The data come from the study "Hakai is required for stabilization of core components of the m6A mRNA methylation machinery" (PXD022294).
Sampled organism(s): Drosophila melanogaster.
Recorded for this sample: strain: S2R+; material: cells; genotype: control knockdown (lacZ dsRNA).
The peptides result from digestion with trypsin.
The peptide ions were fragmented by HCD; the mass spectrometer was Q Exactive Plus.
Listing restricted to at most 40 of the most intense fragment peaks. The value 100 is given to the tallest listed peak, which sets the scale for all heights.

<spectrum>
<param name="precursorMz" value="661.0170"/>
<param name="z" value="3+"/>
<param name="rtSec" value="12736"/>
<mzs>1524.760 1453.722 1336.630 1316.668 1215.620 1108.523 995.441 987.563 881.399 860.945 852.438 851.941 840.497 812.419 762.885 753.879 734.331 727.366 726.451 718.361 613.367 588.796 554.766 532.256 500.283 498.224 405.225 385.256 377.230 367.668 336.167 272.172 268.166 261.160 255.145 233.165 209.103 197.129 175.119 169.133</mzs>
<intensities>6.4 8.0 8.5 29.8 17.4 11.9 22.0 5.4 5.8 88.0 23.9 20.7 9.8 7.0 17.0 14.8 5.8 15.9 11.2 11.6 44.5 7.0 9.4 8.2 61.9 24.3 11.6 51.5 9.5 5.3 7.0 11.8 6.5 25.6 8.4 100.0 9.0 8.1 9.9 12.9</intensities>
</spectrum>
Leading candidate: FLPVAHTC[Nethylmaleimide]FNLLDLPR, confident
Mods: N-ethylmaleimide on C8 | Formula: C93H141N23O23S | Theoretical neutral mass: 1980.0291 Da | Mass error: +0.0 ppm | Explained intensity: 85% | Bond coverage: 14 of 15 | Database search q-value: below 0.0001 | Protein match: HECT and RLD domain containing E3 ubiquitin ligase 4, isoform C (Herc4, E8NHA2) | Measured neutral mass: 1980.029 Da | Order not fixed by the main ion series: F1-L2
Annotation:
- internal PV-CO, 169.133
- y1, 175.119
- internal PV, 197.129
- internal AH, 209.103
- a2, 233.165
- y2-NH3, 255.145
- b2, 261.160
- internal PVA, 268.166
- y2, 272.172
- y3, 385.256
- internal PVAH, 405.225
- y4, 500.283
- y5, 613.367
- y11-H2O(2+), 718.361
- y6, 726.451
- y11(2+), 727.366
- internal PVAHTC[Nethylmaleimide], 734.331
- y12-H2O(2+), 753.879
- y12(2+), 762.885
- y13(2+), 812.419
- y7, 840.497
- y14-H2O(2+), 851.941
- y14-NH3(2+), 852.438
- y14(2+), 860.945
- y8, 987.563
- y9, 1215.620
- y10, 1316.668
- y11, 1453.722
- y12, 1524.760